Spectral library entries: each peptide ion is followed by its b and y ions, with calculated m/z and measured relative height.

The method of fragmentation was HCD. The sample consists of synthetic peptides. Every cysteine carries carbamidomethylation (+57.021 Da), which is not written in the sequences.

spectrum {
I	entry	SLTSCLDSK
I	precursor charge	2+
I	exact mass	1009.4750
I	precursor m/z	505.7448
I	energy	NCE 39
234.145 Th, 1000 (y2) / 810.366 Th, 720 (y7) / 201.123 Th, 640 (b2) / 349.172 Th, 610 (y3)
709.319 Th, 500 (y6) / 622.286 Th, 380 (y5) / 462.256 Th, 320 (y4) / 147.113 Th, 250 (y1)
302.171 Th, 60 (b3) / 311.647 Th, 20 (y5^2)
}

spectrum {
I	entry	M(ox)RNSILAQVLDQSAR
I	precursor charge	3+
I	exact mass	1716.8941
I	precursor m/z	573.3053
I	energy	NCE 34
689.358 Th, 1000 (y6) / 576.274 Th, 660 (y5) / 618.303 Th, 600 (b5) / 461.247 Th, 510 (y4)
788.426 Th, 460 (y7) / 731.387 Th, 420 (b6) / 930.483 Th, 270 (b8) / 802.424 Th, 250 (b7)
505.219 Th, 180 (b4) / 916.485 Th, 160 (y8) / 366.197 Th, 150 (b6^2) / 175.119 Th, 140 (y1)
401.716 Th, 130 (b7^2) / 987.522 Th, 110 (y9) / 333.188 Th, 100 (y3) / 309.655 Th, 80 (b5^2)
246.156 Th, 50 (y2) / 465.745 Th, 50 (b8^2) / 1029.551 Th, 50 (b9) / 345.182 Th, 40 (y6^2)
253.113 Th, 30 (b4^2) / 515.279 Th, 30 (b9^2) / 418.187 Th, 20 (b3) / 1100.606 Th, 20 (y10)
}

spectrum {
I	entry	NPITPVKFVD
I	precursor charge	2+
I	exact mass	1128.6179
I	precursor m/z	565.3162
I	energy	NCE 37
325.187 Th, 1000 (b3) / 508.277 Th, 924 (y4) / 704.398 Th, 924 (y6) / 805.445 Th, 591 (y7)
212.103 Th, 530 (b2) / 352.703 Th, 333 (y6^2) / 134.045 Th, 318 (y1) / 233.113 Th, 318 (y2)
607.345 Th, 182 (y5) / 426.235 Th, 151 (b4) / 897.519 Th, 106 (b8) / 380.182 Th, 91 (y3)
622.356 Th, 76 (b6) / 750.451 Th, 45 (b7) / 918.529 Th, 45 (y8) / 523.287 Th, 30 (b5)
}

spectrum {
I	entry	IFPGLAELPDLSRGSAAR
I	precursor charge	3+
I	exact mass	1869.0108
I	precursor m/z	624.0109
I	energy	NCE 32
805.436 Th, 1000 (y16^2) / 671.857 Th, 720 (y13^2) / 756.910 Th, 680 (y15^2) / 636.339 Th, 400 (y12^2)
571.817 Th, 320 (y11^2) / 728.398 Th, 300 (b7) / 515.275 Th, 280 (y10^2) / 409.236 Th, 200 (y8^2)
261.160 Th, 100 (b2) / 175.119 Th, 80 (y1) / 817.464 Th, 40 (y8) / 878.971 Th, 30 (y17^2)
461.247 Th, 20 (y5) / 415.234 Th, 10 (b4) / 466.749 Th, 10 (y9^2) / 528.318 Th, 10 (b5)
812.938 Th, 10 (b16^2) / 1029.544 Th, 10 (y10)
}

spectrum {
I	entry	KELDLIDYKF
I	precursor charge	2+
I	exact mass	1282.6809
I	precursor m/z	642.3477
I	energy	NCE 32
827.451 Th, 1000 (b7) / 294.181 Th, 850 (y2) / 457.245 Th, 800 (y3) / 599.340 Th, 550 (b5)
486.256 Th, 450 (b4) / 712.424 Th, 400 (b6) / 990.514 Th, 400 (b8) / 371.229 Th, 300 (b3)
572.271 Th, 300 (y4) / 1026.551 Th, 250 (y8) / 166.086 Th, 200 (y1) / 258.145 Th, 200 (b2)
1155.593 Th, 200 (y9) / 798.440 Th, 150 (y6) / 913.467 Th, 150 (y7) / 685.356 Th, 100 (y5)
}

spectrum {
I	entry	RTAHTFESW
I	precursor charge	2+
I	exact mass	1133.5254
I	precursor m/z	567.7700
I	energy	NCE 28
567.300 Th, 1000 (b5) / 422.209 Th, 350 (b7^2) / 465.725 Th, 320 (b8^2) / 292.129 Th, 310 (y2)
205.097 Th, 280 (y1) / 843.411 Th, 200 (b7) / 930.443 Th, 120 (b8) / 714.368 Th, 90 (b6)
284.154 Th, 70 (b5^2) / 357.688 Th, 70 (b6^2) / 329.193 Th, 40 (b3) / 421.172 Th, 20 (y3)
669.288 Th, 20 (y5) / 806.347 Th, 20 (y6)
}

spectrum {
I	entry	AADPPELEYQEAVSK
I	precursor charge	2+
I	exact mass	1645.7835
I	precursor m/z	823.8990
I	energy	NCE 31
695.348 Th, 1000 (y12^2) / 824.415 Th, 550 (y7) / 234.145 Th, 260 (y2) / 1292.637 Th, 230 (y11)
258.108 Th, 180 (b3) / 646.822 Th, 160 (y11^2) / 986.447 Th, 110 (b9) / 1066.542 Th, 110 (y9)
953.457 Th, 100 (y8) / 143.081 Th, 80 (b2) / 147.113 Th, 80 (y1) / 404.250 Th, 80 (y4)
333.213 Th, 70 (y3) / 1389.690 Th, 70 (y12) / 1195.584 Th, 60 (y10) / 355.161 Th, 40 (b4)
533.293 Th, 40 (y5) / 661.352 Th, 40 (y6) / 1114.505 Th, 40 (b10) / 694.341 Th, 30 (b7)
823.383 Th, 30 (b8) / 581.257 Th, 20 (b6) / 452.214 Th, 10 (b5)
}